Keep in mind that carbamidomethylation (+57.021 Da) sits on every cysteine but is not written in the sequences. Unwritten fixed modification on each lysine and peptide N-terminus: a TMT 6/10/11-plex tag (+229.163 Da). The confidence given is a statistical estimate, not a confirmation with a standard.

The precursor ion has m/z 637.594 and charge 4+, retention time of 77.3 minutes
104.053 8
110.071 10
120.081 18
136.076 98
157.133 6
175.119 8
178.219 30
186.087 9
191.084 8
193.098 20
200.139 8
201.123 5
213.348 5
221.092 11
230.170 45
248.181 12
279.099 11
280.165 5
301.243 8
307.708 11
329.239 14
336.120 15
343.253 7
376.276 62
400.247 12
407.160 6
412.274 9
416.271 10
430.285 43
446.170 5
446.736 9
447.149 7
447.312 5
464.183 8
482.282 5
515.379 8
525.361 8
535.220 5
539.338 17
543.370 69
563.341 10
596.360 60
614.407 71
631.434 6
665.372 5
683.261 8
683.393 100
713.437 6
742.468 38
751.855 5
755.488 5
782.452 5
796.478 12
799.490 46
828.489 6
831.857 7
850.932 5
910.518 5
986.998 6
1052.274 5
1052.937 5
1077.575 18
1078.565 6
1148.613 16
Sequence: VTIAQGYDALSSMANISGYK (confidence 0.99)
Modified residues: only the fixed ones
Chemical formula: C107[13C]8H185N25[15N]2O35S
Monoisotopic mass: 2546.3456 Da
Explained intensity: 75%
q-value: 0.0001
Neutral mass: 2546.347 Da
Assigned peaks: y4 at 683.393; Imm-Y at 136.076; b4 at 614.407; b3 at 543.370; y1 at 376.276; y3 at 596.360; b6 at 799.490; cleaved tag at 230.170; b2 at 430.285; b5 at 742.468; int GY-CO at 193.098; b8 at 1077.575; y2 at 539.338; b9 at 1148.613; int GYD at 336.120; b1 at 329.239; y5 at 796.478; int GY at 221.092; int YD at 279.099; b2-H2O at 412.274; int QG at 186.087; a3 at 515.379; Imm-M at 104.053; b3-H2O at 525.361; a1 at 301.243; y6 at 910.518; y4-H2O at 665.372; int LS at 201.123; b6-NH3 at 782.452; y7-H2O 2+ at 482.282

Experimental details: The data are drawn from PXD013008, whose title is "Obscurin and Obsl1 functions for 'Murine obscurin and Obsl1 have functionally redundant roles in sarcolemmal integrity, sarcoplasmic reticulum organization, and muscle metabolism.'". Organism of origin: Mus musculus. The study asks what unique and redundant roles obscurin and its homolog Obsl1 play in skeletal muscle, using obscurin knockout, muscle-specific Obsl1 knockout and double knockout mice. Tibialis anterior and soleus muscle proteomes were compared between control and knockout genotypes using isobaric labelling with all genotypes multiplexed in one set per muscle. The sample: run type: fraction series; material: soleus muscle. For digestion, trypsin was used. The measurements used LTQ Orbitrap Elite as the mass spectrometer and HCD for fragmentation.